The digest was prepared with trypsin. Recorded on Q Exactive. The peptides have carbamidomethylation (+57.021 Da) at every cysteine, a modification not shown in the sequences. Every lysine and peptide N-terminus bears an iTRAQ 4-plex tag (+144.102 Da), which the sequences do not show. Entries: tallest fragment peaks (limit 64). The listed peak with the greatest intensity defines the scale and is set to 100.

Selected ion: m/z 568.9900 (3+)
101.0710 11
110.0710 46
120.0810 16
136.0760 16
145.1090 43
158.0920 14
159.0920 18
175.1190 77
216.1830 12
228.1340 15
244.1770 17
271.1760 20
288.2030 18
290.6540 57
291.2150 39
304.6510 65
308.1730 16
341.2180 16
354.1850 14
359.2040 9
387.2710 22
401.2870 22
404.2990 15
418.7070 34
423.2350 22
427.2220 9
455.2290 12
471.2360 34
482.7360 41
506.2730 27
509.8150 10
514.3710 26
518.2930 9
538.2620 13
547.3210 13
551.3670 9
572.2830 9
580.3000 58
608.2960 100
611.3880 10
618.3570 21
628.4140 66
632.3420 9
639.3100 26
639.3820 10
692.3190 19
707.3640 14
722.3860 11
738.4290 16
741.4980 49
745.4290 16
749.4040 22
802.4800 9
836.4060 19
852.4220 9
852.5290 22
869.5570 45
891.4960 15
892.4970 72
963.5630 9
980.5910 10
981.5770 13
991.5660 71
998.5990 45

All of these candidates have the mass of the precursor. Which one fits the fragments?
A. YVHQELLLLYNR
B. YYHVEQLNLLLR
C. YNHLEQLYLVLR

B: YYHVEQLNLLLR.

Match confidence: 99%
Interpreted peaks:
| m/z | ion |
|---|---|
| 101.0710 | imm. Q |
| 110.0710 | imm. H |
| 136.0760 | imm. Y |
| 145.1090 | tag ion |
| 158.0920 | y1-NH3 |
| 175.1190 | y1 |
| 228.1340 | LN internal |
| 271.1760 | y2-NH3 |
| 288.2030 | y2 |
| 304.6510 | b3++ |
| 308.1730 | b1 |
| 341.2180 | LNL internal |
| 354.1850 | b4++ |
| 401.2870 | y3 |
| 418.7070 | b5++ |
| 471.2360 | b2 |
| 482.7360 | b6++ |
| 514.3710 | y4 |
| 580.3000 | a3 |
| 608.2960 | b3 |
| 611.3880 | y5-NH3 |
| 628.4140 | y5 |
| 707.3640 | b4 |
| 741.4980 | y6 |
| 836.4060 | b5 |
| 852.5290 | y7-NH3 |
| 869.5570 | y7 |
| 980.5910 | y8-H2O |
| 981.5770 | y8-NH3 |
| 998.5990 | y8 |